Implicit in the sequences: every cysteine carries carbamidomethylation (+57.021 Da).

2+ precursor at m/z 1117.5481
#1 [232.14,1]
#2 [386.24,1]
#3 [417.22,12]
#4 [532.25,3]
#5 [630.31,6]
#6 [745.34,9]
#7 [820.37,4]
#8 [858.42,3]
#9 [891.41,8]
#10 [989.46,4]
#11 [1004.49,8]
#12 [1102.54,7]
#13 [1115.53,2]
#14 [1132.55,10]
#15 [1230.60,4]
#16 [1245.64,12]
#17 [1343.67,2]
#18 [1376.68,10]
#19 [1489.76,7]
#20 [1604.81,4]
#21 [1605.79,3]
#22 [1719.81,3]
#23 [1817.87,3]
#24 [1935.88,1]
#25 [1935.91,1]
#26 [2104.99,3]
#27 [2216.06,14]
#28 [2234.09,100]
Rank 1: KGLSEDDLMIQLACKDANGR (prob. 99%)
Modifications: only the fixed ones
Error: -0.7 ppm
Cleavages seen: 14 of 19
Protein: Zinc-ribbon domain-containing protein (NVIE_018880, A0A060HRI8)
Position in protein: 219-238
Species: Nitrososphaera viennensis
Observed mass: 2233.082 Da
Order not shown by the fragments: K1-L3, C14-K15, A17-N18, G19-R20
Matched peaks: 232.14: y(2), 386.24: b(4), 417.22: y(4), 532.25: y(5), 630.31: b(6), 745.34: b(7), 820.37: y(7), 858.42: b(8), 891.41: y(8), 989.46: b(9), 1004.49: y(9), 1102.54: b(10), 1115.53: y(10)-NH3, 1132.55: y(10), 1230.60: b(11), 1245.64: y(11), 1376.68: y(12), 1489.76: y(13), 1719.81: y(15), 1817.87: b(16), 1935.88: y(17), 2234.09: p

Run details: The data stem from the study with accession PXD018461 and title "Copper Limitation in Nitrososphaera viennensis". The specimen is from Nitrososphaera viennensis EN76. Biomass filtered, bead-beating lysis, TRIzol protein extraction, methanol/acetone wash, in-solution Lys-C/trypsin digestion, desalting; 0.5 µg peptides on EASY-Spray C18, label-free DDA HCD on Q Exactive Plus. The protease used was trypsin. Measurements were performed with Q Exactive Plus as the instrument. These are deconvoluted peaks, so an ion of higher charge, the precursor included, can appear at its 1+ m/z.